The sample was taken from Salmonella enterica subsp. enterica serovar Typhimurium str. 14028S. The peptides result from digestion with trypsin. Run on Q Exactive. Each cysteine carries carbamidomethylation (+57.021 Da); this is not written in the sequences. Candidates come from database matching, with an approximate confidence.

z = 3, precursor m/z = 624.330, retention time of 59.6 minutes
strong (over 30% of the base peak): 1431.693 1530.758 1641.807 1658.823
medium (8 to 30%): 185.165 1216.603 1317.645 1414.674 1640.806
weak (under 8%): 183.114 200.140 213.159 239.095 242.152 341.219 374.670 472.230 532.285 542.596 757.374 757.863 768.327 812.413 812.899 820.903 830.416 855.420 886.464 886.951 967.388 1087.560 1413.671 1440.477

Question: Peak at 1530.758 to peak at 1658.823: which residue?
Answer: The gap amounts to 128.065; the matching residue is glutamine (Q) at residue mass 128.059.

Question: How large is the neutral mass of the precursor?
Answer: Using (m/z − 1.00728) × 3, the mass is 1869.968 Da.

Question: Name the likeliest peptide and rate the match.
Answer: VLQVNTENLQAERNSR, probability 99%

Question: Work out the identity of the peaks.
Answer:
1087.560 → y9
1216.603 → y10
1317.645 → y11
1431.693 → y12
1530.758 → y13
1658.823 → y14
886.464 → y15²⁺
213.159 → b2
341.219 → b3
1413.671 → y12-H2O
1414.674 → y12-NH3
757.374 → y13-NH3²⁺
1640.806 → y14-H2O
1641.807 → y14-NH3
820.903 → y14-H2O²⁺
185.165 → a2
242.152 → int(LQ)

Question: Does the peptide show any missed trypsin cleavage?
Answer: The peptide has 1, after R13.

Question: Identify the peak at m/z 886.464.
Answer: The identity of the m/z 886.464 peak is y15²⁺: the last 15 residues (LQVNTENLQAERNSR), charge 2+.

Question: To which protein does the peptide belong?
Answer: Serine--tRNA ligase (serS, P67563, Salmonella typhimurium), residues 39 to 54 (other genes whose proteins hold it: 2).